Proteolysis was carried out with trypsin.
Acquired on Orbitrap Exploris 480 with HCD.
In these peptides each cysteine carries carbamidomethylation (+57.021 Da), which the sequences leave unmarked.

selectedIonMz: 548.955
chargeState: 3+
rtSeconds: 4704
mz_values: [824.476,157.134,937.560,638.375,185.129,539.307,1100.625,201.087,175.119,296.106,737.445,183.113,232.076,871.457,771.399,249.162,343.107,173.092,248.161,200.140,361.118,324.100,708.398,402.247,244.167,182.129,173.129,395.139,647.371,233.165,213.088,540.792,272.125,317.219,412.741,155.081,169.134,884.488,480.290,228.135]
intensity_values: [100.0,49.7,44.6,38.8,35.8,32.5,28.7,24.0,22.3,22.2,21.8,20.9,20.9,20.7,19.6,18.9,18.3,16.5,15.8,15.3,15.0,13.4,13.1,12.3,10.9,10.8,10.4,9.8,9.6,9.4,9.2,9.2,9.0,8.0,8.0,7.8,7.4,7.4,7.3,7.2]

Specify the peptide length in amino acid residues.
14 residues in total.

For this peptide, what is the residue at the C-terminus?
Arginine, i.e. R.

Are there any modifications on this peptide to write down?
No modification to report.

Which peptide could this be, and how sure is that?
IAEACYISVVHNIR
How sure: very high

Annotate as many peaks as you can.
[(157.134, "a2"), (173.092, "internal-AE-CO"), (175.119, "y1"), (185.129, "b2"), (200.140, "internal-NI-CO"), (201.087, "internal-AE"), (228.135, "internal-NI"), (232.076, "internal-AC"), (272.125, "internal-AEA"), (296.106, "internal-CY-CO"), (324.100, "internal-CY"), (343.107, "internal-EAC-H2O"), (361.118, "internal-EAC"), (395.139, "internal-ACY"), (402.247, "y3"), (412.741, "y7 2+"), (539.307, "y4"), (638.375, "y5"), (737.445, "y6"), (824.476, "y7"), (937.560, "y8"), (1100.625, "y9")]

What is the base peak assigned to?
m/z 824.476 is due to y7, that is, the last 7 residues (SVVHNIR), charge 1+.